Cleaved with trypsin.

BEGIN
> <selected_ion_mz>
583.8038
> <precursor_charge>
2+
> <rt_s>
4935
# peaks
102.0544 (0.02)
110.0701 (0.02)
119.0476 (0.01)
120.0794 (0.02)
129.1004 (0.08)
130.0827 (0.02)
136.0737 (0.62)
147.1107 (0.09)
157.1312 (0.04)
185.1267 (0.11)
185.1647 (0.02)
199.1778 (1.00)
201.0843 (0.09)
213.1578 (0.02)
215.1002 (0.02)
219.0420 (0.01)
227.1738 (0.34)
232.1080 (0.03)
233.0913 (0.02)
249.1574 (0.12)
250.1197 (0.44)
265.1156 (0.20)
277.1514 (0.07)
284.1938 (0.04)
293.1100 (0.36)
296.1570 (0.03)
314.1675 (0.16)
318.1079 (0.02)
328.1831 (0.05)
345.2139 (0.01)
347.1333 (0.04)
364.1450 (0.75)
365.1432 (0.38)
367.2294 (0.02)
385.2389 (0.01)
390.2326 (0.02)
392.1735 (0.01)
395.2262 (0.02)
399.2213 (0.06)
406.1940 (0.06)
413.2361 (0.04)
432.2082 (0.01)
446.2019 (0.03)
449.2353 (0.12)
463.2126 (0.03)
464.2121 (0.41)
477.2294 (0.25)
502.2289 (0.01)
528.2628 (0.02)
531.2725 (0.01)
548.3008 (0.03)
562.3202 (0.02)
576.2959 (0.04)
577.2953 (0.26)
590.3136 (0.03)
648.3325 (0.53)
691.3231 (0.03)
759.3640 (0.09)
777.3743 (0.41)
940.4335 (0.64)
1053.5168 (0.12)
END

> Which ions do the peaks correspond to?
y1 +K 147.1107, y2 +C 250.1197, y3 +D 365.1432, y4 +V 464.2121, y5 +L 577.2953, y6 +A 648.3325, y7 +E 777.3743, y8 +Y 940.4335, y9 +L 1053.5168, b2 +LL 227.1738, b3 +Y 390.2326, b5 +EA 590.3136, y1-H2O 129.1004, y1-NH3 130.0827, y2-H2O 232.1080, y2-NH3 233.0913, y3-H2O 347.1333, y4-H2O 446.2019, y7-H2O 759.3640, a2 199.1778, a5 562.3202, internal AL-CO 157.1312, internal AL 185.1267, internal LV-CO 185.1647, internal EA 201.0843, internal LV 213.1578, internal VD 215.1002, internal DC 219.0420, internal LY-CO 249.1574, internal YE-CO 265.1156, internal LY 277.1514, internal ALV 284.1938, internal YE 293.1100, internal EAL-H2O 296.1570, internal EAL 314.1675, internal VDC 318.1079, internal LVD 328.1831, internal YEA 364.1450, internal ALVD 399.2213, internal LYE 406.1940, internal EALV 413.2361, internal LYEA 477.2294, imm(E) 102.0544, imm(Y) 136.0737

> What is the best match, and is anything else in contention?
LLYEALVDCK
Reliability: 0.99

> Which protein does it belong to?
Eukaryotic translation initiation factor 3 subunit M (Eif3m, Q99JX4), residues 167 to 176.

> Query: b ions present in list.
b2, b3 and b5.